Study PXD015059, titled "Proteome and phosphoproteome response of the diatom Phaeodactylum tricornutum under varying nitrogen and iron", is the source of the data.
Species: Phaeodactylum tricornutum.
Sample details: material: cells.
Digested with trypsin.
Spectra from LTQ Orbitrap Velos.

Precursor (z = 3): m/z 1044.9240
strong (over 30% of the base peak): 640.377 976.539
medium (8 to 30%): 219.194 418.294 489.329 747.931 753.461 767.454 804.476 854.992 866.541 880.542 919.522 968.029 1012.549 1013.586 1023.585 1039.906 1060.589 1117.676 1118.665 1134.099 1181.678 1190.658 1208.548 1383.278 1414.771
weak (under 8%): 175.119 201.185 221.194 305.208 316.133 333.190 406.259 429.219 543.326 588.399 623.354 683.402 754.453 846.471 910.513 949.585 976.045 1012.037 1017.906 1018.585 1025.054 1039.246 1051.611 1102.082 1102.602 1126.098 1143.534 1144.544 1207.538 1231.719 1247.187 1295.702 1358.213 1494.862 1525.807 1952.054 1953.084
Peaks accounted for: 175.119 = y1 | 333.190 = y3 | 543.326 = y5 | 640.377 = y6 | 753.461 = y7 | 866.541 = y8 | 1013.586 = y9 | 1181.678 = y11 | 1295.702 = y12 | 1525.807 = y14 | 1358.213 = y22²⁺ | 418.294 = b1 | 489.329 = b2 | 588.399 = b3 | 683.402 = b7²⁺ | 1494.862 = b8 | 747.931 = b8²⁺ | 804.476 = b9²⁺ | 854.992 = b10²⁺ | 919.522 = b11²⁺ | 1952.054 = b12 | 976.539 = b12²⁺ | 1025.054 = b13²⁺ | 1060.589 = b14²⁺ | 1134.099 = b15²⁺ | 1190.658 = b16²⁺ | 1247.187 = b17²⁺ | 623.354 = y6-NH3 | 949.585 = y9-CH4SO | 1117.676 = y11-CH4SO | 1231.719 = y12-CH4SO | 846.471 = b10-NH3²⁺ | 910.513 = b11-H2O²⁺ | 968.029 = b12-NH3²⁺ | 1023.585 = prec-CH4SO³⁺ | 1039.246 = prec-NH3³⁺ | 316.133 = internal PAM[Oxidation] | 429.219 = internal PAM[Oxidation]L
Leading candidate: [iTRAQ8plex]-LAVK[iTRAQ8plex]SEEELTENPAM[Oxidation]LLPPISAR (very strong)
Mods: an iTRAQ 8-plex tag on the N-terminus, an iTRAQ 8-plex tag on K4 and oxidation on M15
Molecular formula: C124[13C]14H234N34[15N]2O43S
Calculated monoisotopic mass: 3131.7362 Da
Error: +4.5 ppm
Source protein: Pyridine nucleotide-disulfide oxidoreductase domain-containing protein 1 (PTTT1_LOCUS9729, A0A8J9TG59)
Species: Phaeodactylum tricornutum
Order not shown by the fragments: K4-E7, P19-I20, S21-A22